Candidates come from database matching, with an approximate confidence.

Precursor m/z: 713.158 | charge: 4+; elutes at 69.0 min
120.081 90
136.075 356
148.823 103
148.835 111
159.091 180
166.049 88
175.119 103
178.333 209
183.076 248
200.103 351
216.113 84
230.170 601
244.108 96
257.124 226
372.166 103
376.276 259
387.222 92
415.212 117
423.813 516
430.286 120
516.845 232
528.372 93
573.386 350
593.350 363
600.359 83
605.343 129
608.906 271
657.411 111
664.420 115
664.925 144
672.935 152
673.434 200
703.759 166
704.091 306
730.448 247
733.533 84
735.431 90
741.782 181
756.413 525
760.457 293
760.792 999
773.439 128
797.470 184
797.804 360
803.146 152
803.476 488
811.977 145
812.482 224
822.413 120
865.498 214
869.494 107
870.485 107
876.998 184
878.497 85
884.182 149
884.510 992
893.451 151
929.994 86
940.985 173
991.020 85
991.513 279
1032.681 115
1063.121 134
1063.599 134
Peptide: AQGWQGLK[TMT6plex]EYDQALADLK[TMT6plex]K[TMT6plex]
Probability: 99%
Mods: a TMT 6/10/11-plex tag on K8, a TMT 6/10/11-plex tag on K18 and a TMT 6/10/11-plex tag on K19; Theoretical neutral mass: 2848.6056 Da; Explained intensity: 46%; Cleavages seen: 14 of 18; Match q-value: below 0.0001; Protein match: Peptidyl-prolyl cis-trans isomerase D (PPID, Q08752); Residues: 314-332; Observed mass: 2848.603 Da; Order not shown by the fragments: A1-Q2, G6-L7, K8-E9, A15-D16
Fragment annotation:
376.276,y1
733.533,y2
423.813,y3^2
1032.681,y5
516.845,y5^2
573.386,y6^2
608.906,y7^2
672.935,y8^2
730.448,y9^2
811.977,y10^2
703.759,y12^3
760.457,y14^3
803.146,y15^3
884.182,y17^3
200.103,b2
257.124,b3
664.420,y8-NH3^2
183.076,b2-NH3
372.166,internal-QGW
528.372,internal-GLK[TMT6plex]
657.411,internal-GLK[TMT6plex]E
136.075,Imm-Y
159.091,Imm-W
230.170,cleaved tag
664.925,y8-NH3^2 13C
673.434,y8^2 13C
704.091,y12^3 13C
812.482,y10^2 13C

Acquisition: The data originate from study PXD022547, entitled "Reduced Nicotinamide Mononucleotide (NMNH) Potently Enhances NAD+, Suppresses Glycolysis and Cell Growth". Sample from Homo sapiens. Experimental condition: material: cultured cells. Proteins were subjected to digestion with trypsin. Instrument: Orbitrap Fusion Lumos; fragmentation: HCD.